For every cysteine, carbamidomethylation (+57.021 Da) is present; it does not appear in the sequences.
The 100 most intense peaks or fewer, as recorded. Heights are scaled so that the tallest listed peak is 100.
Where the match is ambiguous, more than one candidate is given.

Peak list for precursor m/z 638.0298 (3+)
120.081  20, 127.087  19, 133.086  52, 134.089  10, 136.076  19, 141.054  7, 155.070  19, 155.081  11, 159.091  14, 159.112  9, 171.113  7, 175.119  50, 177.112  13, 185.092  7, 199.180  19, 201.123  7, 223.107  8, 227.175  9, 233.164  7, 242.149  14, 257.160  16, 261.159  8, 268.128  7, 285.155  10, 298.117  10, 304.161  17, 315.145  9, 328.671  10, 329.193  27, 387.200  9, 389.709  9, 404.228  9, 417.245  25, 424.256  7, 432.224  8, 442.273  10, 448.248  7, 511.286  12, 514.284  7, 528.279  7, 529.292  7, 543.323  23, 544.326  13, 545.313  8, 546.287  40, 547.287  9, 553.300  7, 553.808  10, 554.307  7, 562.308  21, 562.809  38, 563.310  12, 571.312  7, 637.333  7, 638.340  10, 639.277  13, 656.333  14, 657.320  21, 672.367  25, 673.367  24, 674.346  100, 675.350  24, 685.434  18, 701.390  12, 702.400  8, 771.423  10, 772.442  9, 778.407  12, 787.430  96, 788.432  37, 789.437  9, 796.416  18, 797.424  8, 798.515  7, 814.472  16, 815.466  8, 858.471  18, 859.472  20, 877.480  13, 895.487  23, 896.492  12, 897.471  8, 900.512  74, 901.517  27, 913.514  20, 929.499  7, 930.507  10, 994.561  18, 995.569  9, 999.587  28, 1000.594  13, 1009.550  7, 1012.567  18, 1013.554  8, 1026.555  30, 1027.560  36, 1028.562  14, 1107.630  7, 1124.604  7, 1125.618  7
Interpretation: LGTGLSPTSVVLLQELER
Conf.: very high, 99%
PTMs: none
Elemental formula: C84H146N22O28
Matched intensity: 48%
Bond coverage: 10 of 17
Protein match: Dynein axonemal heavy chain 10 (DNAH10, Q8IVF4)
Residues: 4224-4241
Organism: Homo sapiens
Fragment ions: 175.12: y1, 304.16: y2, 417.25: y3, 546.29: y4, 674.35: y5, 787.43: y6, 900.51: y7, 999.59: y8, 171.11: b2, 529.29: b6, 1012.57: b11, 528.28: y4-H2O, 656.33: y5-H2O, 657.32: y5-NH3, 328.67: y5-H2O 2+, 424.26: b5-H2O, 511.29: b6-H2O, 796.42: b9-H2O, 895.49: b10-H2O, 994.56: b11-H2O, 1107.63: b12-H2O, 185.09: int. SP, 199.18: int. LL-CO, 201.12: int. LS, 227.18: int. LL, 242.15: int. LQ, 547.29: y4 isotope, 675.35: y5 isotope, 788.43: y6 isotope, 789.44: y6 2nd isotope, 797.42: b9-H2O isotope, 896.49: b10-H2O isotope, 901.52: y7 isotope, 995.57: b11-H2O isotope, 1000.59: y8 isotope

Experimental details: Derived from Homo sapiens. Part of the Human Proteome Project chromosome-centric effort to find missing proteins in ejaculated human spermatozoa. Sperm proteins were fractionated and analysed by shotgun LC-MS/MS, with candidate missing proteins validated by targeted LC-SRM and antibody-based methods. Recorded for this sample: material: ejaculated spermatozoa. The peptides come from proteins digested with trypsin. The fragmentation method was HCD.